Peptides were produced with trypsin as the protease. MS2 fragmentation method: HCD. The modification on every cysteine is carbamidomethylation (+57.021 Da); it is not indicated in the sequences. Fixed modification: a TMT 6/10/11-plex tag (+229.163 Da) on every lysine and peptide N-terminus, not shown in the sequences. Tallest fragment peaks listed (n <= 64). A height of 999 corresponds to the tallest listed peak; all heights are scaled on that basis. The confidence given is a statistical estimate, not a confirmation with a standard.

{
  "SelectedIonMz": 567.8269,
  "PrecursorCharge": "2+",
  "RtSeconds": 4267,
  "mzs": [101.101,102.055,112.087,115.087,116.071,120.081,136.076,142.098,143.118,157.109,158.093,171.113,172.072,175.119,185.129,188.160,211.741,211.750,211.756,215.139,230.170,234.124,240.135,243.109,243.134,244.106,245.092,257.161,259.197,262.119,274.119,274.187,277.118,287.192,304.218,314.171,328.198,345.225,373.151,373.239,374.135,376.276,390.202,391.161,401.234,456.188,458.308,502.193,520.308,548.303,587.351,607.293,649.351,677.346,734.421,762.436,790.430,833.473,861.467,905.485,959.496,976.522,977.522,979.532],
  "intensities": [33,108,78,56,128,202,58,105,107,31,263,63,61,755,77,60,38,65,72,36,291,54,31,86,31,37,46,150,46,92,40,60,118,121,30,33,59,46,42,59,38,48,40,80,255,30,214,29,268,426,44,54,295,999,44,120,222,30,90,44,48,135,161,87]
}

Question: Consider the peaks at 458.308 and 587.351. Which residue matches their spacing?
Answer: The match is glutamate (E): gap 129.043, residue mass 129.043.

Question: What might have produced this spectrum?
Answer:
#1 GNFELAVR (high, 99%)

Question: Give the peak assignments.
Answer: y1 (175.119), y2 (274.187), y3 (345.225), y4 (458.308), y5 (587.351), y6 (734.421), b1 (287.192), b2 (401.234), b3 (548.303), b4 (677.346), b5 (790.430), b6 (861.467), y1-H2O (157.109), y1-NH3 (158.093), y2-NH3 (257.161), y3-NH3 (328.198), a1 (259.197), a2 (373.239), a3 (520.308), a4 (649.351), a5 (762.436), a6 (833.473), internal-AV-CO (143.118), internal-AV (171.113), internal-LA (185.129), internal-EL-CO (215.139), internal-NF-CO (234.124), internal-EL (243.134), internal-NF (262.119), internal-FE (277.118), internal-ELA (314.171), internal-NFE-H2O (373.151), internal-FEL (390.202), internal-NFE (391.161), immonium E (102.055), immonium R-NH3 (112.087), immonium F (120.081), cleaved tag (230.170)

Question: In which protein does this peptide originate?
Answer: DNA mismatch repair protein spellchecker 1 (spel1, P43248), residues 90 to 97; the same sequence is also encoded elsewhere (other genes: 1).

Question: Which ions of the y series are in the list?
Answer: y1, y2, y3, y4, y5 and y6.

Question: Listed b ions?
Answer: b1, b2, b3, b4, b5 and b6.